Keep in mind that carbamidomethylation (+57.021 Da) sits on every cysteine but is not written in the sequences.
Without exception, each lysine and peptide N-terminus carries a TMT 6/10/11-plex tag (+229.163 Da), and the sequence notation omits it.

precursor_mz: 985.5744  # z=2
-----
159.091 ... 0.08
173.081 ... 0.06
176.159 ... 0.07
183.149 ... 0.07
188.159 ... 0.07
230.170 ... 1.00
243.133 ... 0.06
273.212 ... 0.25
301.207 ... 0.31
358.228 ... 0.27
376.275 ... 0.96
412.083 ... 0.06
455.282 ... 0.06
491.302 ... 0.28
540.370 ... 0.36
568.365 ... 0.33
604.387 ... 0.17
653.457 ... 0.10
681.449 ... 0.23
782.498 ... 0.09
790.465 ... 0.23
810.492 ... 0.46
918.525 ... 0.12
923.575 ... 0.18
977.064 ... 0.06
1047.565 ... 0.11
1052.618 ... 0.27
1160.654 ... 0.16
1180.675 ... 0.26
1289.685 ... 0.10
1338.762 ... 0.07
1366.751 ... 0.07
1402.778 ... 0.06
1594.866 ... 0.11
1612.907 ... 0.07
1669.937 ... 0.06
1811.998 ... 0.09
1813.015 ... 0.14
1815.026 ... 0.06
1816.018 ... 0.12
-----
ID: AGPILELEQWIDK (near certain)
Elemental formula: C86[13C]8H150N18[15N]2O25; Explained intensity: 90%; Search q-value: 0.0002; Protein match: Corrinoid adenosyltransferase MMAB (MMAB, Q96EY8); Species: Homo sapiens; Measured neutral mass: 1969.134 Da; Residues the ladder does not order: none
What each peak is: 159.091 (W immonium); 230.170 (tag ion); 243.133 (internal-LE); 273.212 (a1); 301.207 (b1); 358.228 (b2); 376.275 (y1); 455.282 (b3); 491.302 (y2); 540.370 (a4); 568.365 (b4); 604.387 (y3); 653.457 (a5); 681.449 (b5); 782.498 (a6); 790.465 (y4); 810.492 (b6); 918.525 (y5); 923.575 (b7); 977.064 (parent-NH3++); 1047.565 (y6); 1052.618 (b8); 1160.654 (y7); 1180.675 (b9); 1289.685 (y8); 1338.762 (a10); 1366.751 (b10); 1402.778 (y9); 1594.866 (b12); 1612.907 (y11); 1669.937 (y12)

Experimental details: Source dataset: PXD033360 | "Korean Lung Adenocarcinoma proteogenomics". Sample origin: Homo sapiens. Sample details: material: lung tissue; clinical group: never-smoker lung adenocarcinoma without EGFR or ALK alteration; extract: tryptic peptides, high-pH reversed-phase fraction, global proteome; fraction: 24. The proteins underwent trypsin digestion. Instrument used: Q Exactive. Fragmentation used: HCD.